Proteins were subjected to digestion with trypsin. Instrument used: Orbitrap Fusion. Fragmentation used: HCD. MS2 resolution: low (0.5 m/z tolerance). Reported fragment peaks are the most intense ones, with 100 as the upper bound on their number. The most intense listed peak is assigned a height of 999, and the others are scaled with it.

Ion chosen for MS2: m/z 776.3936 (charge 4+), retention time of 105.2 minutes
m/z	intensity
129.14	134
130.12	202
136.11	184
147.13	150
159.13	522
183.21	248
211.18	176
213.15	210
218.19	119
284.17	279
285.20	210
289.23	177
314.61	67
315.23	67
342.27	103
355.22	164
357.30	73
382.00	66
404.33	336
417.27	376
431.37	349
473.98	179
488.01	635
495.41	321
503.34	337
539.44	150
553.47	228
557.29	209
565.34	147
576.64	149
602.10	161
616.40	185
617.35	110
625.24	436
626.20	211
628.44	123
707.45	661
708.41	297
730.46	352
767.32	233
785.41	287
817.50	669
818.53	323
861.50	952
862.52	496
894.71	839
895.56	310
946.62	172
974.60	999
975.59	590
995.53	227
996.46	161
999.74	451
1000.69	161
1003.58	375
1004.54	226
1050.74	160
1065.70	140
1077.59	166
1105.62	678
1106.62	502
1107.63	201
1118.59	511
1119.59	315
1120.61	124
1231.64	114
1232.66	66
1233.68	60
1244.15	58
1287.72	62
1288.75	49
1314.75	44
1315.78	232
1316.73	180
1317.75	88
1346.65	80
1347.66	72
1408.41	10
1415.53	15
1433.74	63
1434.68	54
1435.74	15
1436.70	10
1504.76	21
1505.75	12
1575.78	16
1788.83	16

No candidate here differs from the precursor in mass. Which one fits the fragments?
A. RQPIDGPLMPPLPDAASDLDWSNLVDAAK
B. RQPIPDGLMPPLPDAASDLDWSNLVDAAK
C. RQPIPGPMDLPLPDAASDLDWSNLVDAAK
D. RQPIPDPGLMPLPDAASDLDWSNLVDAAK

Candidate D: RQPIPDPGLMPLPDAASDLDWSNLVDAAK.

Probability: 0.99
Peak assignments: [(974.60, "b9"), (861.50, "b8"), (894.71, "y17 2+"), (1105.62, "b10"), (817.50, "y8"), (707.45, "b6"), (488.01, "b9 2+"), (975.59, "b9 M+1"), (159.13, "imm(W)"), (1118.59, "y10"), (1106.62, "b10 M+1"), (862.52, "b8 M+1"), (999.74, "y19 2+"), (1003.58, "y9"), (730.46, "y7"), (431.37, "b8 2+"), (503.34, "y5"), (404.33, "y4"), (818.53, "y8 M+1"), (495.41, "b4"), (1119.59, "y10 M+1"), (708.41, "b6 M+1"), (1315.78, "b12"), (553.47, "b10 2+"), (1004.54, "y9 M+1"), (130.12, "y1-NH3"), (616.40, "y6"), (1316.73, "b12 M+1"), (289.23, "y3"), (946.62, "a9"), (1077.59, "a10"), (602.10, "b11 2+"), (1050.74, "b20 2+"), (147.13, "y1"), (129.14, "a1 or y1-H2O"), (218.19, "y2"), (1231.64, "y11"), (1346.65, "y12"), (1347.66, "y12 M+1"), (1232.66, "y11 M+1"), (1433.74, "y13"), (1287.72, "a12"), (1244.15, "b23 2+"), (1434.68, "y13 M+1"), (1504.76, "y14"), (1575.78, "y15"), (1505.75, "y14 M+1")]